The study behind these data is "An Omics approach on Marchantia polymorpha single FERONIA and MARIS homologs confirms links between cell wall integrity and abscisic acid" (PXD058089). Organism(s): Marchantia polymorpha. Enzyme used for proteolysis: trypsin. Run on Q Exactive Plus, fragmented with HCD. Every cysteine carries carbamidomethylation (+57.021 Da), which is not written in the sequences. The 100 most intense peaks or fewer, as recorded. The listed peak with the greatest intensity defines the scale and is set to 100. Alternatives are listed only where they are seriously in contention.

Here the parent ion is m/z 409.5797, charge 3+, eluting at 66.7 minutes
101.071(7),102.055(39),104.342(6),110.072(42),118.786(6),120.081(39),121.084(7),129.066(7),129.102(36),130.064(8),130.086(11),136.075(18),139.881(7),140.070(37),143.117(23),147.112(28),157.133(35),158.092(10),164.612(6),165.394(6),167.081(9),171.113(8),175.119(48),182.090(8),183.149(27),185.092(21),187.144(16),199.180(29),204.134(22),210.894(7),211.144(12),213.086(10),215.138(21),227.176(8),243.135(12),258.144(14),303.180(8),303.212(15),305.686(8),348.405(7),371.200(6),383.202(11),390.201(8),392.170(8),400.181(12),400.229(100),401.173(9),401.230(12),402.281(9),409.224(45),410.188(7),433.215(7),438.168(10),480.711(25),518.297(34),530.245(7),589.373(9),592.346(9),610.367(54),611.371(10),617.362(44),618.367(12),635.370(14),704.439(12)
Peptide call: KEFIVPLPQR
Est. probability: 99%
PTMs: none; Precursor mass error: -0.8 ppm; Matched intensity: 41%; Cleavages seen: 6 of 9; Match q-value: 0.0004; Neutral mass: 1225.717 Da; Order taken from the database: K1-E2, F3-I4, P6-L7
Ions assigned:
101.071 Imm-Q
102.055 Imm-E
120.081 Imm-F
121.084 Imm-F iso1
158.092 y1-NH3
175.119 y1
258.144 b2
303.180 y2
305.686 y5++
383.202 y3-NH3
390.201 internal EFI
400.229 y3
401.230 y3 iso1
518.297 b4
589.373 a5
610.367 y5
611.371 y5 iso1
617.362 b5
618.367 b5 iso1